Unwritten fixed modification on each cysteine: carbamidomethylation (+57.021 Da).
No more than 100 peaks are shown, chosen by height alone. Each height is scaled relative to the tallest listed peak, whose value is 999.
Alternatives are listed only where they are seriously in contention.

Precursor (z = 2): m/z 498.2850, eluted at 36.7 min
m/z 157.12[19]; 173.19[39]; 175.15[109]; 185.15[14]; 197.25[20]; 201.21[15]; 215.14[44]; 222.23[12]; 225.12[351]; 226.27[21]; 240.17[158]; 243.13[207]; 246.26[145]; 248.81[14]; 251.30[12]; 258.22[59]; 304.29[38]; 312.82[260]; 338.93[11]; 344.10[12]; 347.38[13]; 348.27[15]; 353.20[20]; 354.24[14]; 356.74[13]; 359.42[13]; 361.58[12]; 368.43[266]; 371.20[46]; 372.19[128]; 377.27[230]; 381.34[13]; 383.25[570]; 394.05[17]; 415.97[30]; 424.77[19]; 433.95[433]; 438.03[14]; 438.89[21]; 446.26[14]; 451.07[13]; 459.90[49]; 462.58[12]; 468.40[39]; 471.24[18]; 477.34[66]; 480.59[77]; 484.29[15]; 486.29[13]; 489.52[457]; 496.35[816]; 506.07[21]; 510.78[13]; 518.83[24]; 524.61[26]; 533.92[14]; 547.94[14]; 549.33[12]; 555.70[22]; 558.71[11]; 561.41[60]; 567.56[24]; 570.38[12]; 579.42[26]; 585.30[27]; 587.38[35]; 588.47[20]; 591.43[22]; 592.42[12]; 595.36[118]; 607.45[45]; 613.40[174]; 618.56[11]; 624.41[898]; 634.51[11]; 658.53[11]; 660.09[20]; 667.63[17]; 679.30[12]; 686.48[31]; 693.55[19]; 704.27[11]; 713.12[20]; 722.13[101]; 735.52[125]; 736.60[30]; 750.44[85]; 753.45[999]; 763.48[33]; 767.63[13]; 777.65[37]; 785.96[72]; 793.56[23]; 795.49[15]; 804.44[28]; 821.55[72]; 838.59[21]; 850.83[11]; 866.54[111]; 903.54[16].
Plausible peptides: {"[Acetyl]-SIEKIHAR": 0.99}
Monoisotopic mass: 994.5560 Da; Error: -0.5 ppm; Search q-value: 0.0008; Protein match: Alpha-enolase (ENO2, A0A6J0UNW7); Position in protein: 2-9; Taxon: Pogona vitticeps; Observed mass: 994.555 Da; Order not fixed by the main ion series: K4-I5
Identified fragments:
m/z 175.15: y1
m/z 246.26: y2
m/z 383.25: y3
m/z 624.41: y5
m/z 312.82: y5^2
m/z 753.45: y6
m/z 377.27: y6^2
m/z 866.54: y7
m/z 433.95: y7^2
m/z 243.13: b2
m/z 372.19: b3
m/z 613.40: b5
m/z 750.44: b6
m/z 821.55: b7
m/z 607.45: y5-17
m/z 735.52: y6-18
m/z 368.43: y6-18^2
m/z 225.12: b2-18
m/z 595.36: b5-18
m/z 804.44: b7-17
m/z 215.14: a2
m/z 489.52: prec-18^2
m/z 736.60: y6-18 iso1

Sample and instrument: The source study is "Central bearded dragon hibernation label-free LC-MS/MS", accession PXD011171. This sample is of Pogona vitticeps origin. enzyme=trypsin. Instrument for these spectra: Orbitrap Fusion Lumos. Fragment masses are of low resolution, good to about 0.5 m/z.